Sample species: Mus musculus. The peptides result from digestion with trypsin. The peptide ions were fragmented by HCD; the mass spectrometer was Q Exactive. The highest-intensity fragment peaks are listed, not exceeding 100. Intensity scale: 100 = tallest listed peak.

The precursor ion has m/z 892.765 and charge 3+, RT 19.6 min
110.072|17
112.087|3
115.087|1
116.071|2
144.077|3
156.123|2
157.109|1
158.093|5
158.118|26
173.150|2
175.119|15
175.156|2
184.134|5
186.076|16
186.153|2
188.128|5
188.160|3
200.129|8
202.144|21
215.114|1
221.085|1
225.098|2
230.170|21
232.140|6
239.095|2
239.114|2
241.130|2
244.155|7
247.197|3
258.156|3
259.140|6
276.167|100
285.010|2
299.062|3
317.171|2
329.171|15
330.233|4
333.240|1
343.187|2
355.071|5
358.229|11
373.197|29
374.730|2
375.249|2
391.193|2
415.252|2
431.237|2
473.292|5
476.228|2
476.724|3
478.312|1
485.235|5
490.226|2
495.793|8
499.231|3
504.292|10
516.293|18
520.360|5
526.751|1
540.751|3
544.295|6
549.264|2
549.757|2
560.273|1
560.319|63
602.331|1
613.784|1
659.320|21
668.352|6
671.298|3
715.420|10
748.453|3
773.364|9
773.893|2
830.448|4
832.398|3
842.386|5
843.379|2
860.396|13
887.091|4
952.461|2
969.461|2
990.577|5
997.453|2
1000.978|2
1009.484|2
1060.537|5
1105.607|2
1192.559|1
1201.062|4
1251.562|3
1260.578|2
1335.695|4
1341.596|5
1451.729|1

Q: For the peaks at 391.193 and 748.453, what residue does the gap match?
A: The spacing comes out at 357.260. That corresponds to lysine (K) with a TMT 6/10/11-plex tag, residue mass 357.258.

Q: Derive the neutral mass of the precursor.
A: M = (m/z − 1.00728) × 3 = 2675.273 Da.

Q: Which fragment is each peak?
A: 175.119 y1 +R | 276.167 y2 +T | 391.193 y3 +D | 748.453 y4 +K[TMT6plex] | 374.730 y4++ | 990.577 y6 +LE | 495.793 y6++ | 1105.607 y7 +D | 1335.695 y9 +TE | 668.352 y9++ | 952.461 y14++ | 1009.484 y15++ +N | 358.229 b1 +[TMT6plex]-Q | 415.252 b2 +G | 544.295 b3 +E | 659.320 b4 +D | 773.364 b5 +N | 860.396 b6 +S | 997.453 b7 +H | 499.231 b7++ | 549.757 b8++ +T | 613.784 b9++ +Q | 1341.596 b10 +D | 671.298 b10++ | 1201.062 b17++ | 157.109 y1-H2O | 158.093 y1-NH3 | 258.156 y2-H2O | 259.140 y2-NH3 | 1000.978 y15-NH3++ | 842.386 b6-H2O | 490.226 b7-H2O++ | 540.751 b8-H2O++ | 1192.559 b17-NH3++ | 330.233 a1 | 516.293 a3 | 832.398 a6 | 969.461 a7 | 887.091 p-NH3+++ | 225.098 internal SH | 239.114 internal HT | 473.292 internal K[TMT6plex]D | 715.420 internal DLEK[TMT6plex] | 110.072 imm(H) | 112.087 imm(R-NH3) | 230.170 tag ion

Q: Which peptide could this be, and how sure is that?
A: [TMT6plex]-QGEDNSHTQDTEDLEK[TMT6plex]DTR
Match confidence: 99%

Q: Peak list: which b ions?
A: b1, b2, b3, b4, b5, b6, b7, b8, b9, b10 and b17.

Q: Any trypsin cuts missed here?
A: 1 in total, after K16.

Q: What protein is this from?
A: Protein LYRIC (Mtdh, Q80WJ7), residues 449 to 467.